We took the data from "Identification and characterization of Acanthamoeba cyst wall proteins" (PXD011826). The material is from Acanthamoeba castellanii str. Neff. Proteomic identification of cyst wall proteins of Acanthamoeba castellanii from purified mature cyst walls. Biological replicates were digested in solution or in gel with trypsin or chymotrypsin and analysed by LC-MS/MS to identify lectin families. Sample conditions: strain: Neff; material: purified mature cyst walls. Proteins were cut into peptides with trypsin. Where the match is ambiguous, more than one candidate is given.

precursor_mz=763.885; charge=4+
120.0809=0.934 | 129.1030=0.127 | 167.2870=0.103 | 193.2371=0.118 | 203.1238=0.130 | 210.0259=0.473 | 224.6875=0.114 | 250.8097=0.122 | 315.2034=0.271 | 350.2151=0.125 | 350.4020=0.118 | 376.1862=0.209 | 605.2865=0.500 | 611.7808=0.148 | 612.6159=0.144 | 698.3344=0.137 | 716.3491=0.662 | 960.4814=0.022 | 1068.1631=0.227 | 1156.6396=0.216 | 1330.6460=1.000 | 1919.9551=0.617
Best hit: VMQEGGLGTFLFDLLTPKEEEIDDVTR 60%; else anything else 40%
Ion assignments:
605.2865  y5
1330.6460  y11
716.3491  y12²⁺
1919.9551  y16
960.4814  y16²⁺
203.1238  a2
376.1862  LFD internal
120.0809  immonium F